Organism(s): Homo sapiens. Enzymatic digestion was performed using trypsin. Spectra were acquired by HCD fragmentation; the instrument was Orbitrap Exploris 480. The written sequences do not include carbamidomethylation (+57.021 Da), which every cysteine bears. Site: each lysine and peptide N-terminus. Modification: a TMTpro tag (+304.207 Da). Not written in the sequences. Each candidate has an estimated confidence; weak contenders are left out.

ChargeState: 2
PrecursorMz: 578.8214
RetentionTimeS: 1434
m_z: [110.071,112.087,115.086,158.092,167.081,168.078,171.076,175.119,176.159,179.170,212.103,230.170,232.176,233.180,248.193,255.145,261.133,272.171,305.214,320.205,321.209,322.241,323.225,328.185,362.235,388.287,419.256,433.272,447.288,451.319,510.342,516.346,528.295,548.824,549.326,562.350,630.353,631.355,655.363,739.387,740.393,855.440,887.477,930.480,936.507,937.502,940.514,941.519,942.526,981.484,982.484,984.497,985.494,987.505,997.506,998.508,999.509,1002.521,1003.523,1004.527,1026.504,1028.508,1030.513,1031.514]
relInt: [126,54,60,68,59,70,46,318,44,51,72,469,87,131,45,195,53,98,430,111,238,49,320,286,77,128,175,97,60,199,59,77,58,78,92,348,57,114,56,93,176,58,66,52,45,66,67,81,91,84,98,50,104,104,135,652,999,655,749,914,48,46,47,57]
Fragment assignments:
175.119	y1+ +R
272.171	y2+ +P
419.256	b1+ +N
630.353	b3+ +PN
158.092	y1-NH3+
255.145	y2-NH3+
112.087	imm R-NH3
305.214	tag ion
What it could be:
- NPNPSAPR - 0.90
Mods: only the fixed ones
Theoretical neutral mass: 1155.6321 Da
Matched intensity: 13%